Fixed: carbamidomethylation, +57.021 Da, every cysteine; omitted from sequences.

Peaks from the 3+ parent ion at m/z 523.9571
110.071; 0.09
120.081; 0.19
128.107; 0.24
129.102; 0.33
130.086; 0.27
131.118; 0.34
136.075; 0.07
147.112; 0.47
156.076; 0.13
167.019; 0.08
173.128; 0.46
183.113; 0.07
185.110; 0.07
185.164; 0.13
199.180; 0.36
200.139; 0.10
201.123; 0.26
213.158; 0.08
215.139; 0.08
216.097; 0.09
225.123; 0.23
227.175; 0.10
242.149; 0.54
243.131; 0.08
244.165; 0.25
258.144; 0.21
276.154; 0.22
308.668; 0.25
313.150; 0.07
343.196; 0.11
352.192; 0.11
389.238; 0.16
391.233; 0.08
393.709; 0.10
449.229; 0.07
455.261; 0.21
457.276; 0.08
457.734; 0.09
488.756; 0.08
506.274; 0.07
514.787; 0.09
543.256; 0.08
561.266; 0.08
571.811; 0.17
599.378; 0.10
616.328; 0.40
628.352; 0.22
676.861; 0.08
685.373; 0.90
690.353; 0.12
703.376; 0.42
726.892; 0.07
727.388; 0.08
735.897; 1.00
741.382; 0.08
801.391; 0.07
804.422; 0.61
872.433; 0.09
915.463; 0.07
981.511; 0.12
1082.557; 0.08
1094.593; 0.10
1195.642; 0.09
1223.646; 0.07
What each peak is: [(147.112, "y1 +K"), (276.154, "y2 +E"), (389.238, "y3 +L"), (599.378, "y5 +PI"), (457.276, "y8^2+ +RSA"), (514.787, "y9^2+ +D"), (571.811, "y10^2+ +N"), (628.352, "y11^2+ +I"), (685.373, "y12^2+ +N"), (735.897, "y13^2+ +T"), (201.123, "b2 +VT"), (129.102, "y1-H2O"), (130.086, "y1-NH3"), (258.144, "y2-H2O"), (506.274, "y9-NH3^2+"), (676.861, "y12-NH3^2+"), (726.892, "y13-H2O^2+"), (727.388, "y13-NH3^2+"), (183.113, "b2-H2O"), (703.376, "b13-H2O^2+"), (173.128, "a2"), (199.180, "internal-IL-CO"), (215.139, "internal-LE-CO"), (216.097, "internal-TN"), (225.123, "internal-LE-H2O"), (227.175, "internal-IL"), (243.131, "internal-LE")]
Potential peptides:
* VTNINDRSAPILEK (99%)
Modified residues: none
Theoretical neutral mass: 1568.8522 Da
Precursor mass error: -1.7 ppm
Protein's organism: Homo sapiens
Precursor neutral mass: 1568.849 Da

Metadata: The sample was obtained from Homo sapiens. Sample conditions: material: colorectal tissue, microdissected cells (FFPE); clinical group: normal mucosa. Proteins were digested with trypsin. Ion dissociation was performed by HCD.